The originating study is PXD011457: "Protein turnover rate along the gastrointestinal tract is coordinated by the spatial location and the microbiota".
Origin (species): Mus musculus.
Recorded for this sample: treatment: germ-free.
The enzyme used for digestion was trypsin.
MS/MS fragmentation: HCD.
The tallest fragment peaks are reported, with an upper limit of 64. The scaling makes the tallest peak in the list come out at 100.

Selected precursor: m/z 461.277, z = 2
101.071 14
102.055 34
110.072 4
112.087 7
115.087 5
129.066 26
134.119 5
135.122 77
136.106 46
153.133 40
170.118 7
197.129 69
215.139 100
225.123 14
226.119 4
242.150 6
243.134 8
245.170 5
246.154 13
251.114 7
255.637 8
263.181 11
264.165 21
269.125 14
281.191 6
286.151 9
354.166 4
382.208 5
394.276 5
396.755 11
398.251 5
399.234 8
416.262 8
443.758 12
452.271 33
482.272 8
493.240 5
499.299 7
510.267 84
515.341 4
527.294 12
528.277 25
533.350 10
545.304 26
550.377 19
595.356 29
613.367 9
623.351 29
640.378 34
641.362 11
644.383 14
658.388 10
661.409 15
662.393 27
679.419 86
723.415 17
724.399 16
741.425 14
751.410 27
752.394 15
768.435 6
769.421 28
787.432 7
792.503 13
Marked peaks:
153.133 → y1 +K(+6.02)
281.191 → y2 +Q
394.276 → y3 +L
787.432 → y6 +YTE
399.234 → b3 +K(+6.02)YT
528.277 → b4 +E
641.362 → b5 +L
769.421 → b6 +Q
135.122 → y1-H2O
136.106 → y1-NH3
263.181 → y2-H2O
264.165 → y2-NH3
382.208 → b3-NH3
510.267 → b4-H2O
255.637 → b4-H2O++
623.351 → b5-H2O
751.410 → b6-H2O
752.394 → b6-NH3
613.367 → a5
741.425 → a6
452.271 → precursor-H2O++
101.071 → imm. Q
102.055 → imm. E
Best candidate: K(+6.02)YTELQK(+6.02)
Match probability: 0.99
Runners-up: none in contention
Explained intensity: 44%
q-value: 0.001
Species: Mus musculus